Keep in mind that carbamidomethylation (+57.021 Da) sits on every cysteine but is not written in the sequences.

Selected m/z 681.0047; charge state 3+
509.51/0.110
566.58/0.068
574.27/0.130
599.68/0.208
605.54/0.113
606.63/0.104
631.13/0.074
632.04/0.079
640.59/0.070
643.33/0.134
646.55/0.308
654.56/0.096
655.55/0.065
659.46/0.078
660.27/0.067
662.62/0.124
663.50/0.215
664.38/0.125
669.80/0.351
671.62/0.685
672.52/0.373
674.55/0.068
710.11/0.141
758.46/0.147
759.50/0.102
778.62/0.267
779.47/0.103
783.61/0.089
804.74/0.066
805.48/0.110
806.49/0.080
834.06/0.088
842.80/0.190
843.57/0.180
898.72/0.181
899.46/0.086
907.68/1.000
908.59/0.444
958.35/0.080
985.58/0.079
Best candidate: NIEEHASQDVDKMILGNK
Chance of being right: 99%
Chemical formula: C85H141N25O31S; Precursor mass error: -1.1 ppm; Explained intensity: 30%; Bond coverage: 8 of 17; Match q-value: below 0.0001; Order not shown by the fragments: Q8-D9, V10-K18
Fragment annotation: y9²⁺ at 509.51 | y11²⁺ at 631.13 | y12²⁺ at 674.55 | y13²⁺ at 710.11 | y14²⁺ at 778.62 | y15²⁺ at 842.80 | y16²⁺ at 907.68 | y16³⁺ at 605.54 | y17³⁺ at 643.33

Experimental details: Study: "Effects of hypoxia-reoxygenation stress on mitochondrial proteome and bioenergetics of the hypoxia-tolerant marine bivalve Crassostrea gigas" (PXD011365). The sample was sourced from Magallana gigas. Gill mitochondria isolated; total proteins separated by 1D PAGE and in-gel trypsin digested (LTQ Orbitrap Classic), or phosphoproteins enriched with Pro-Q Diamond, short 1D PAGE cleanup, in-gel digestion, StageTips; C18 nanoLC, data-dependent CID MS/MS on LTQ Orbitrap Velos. Sample details: material: gill mitochondria; extract: phosphoprotein-enriched mitochondrial proteins. Proteins were proteolysed with trypsin. Fragment tolerance: 0.5 m/z.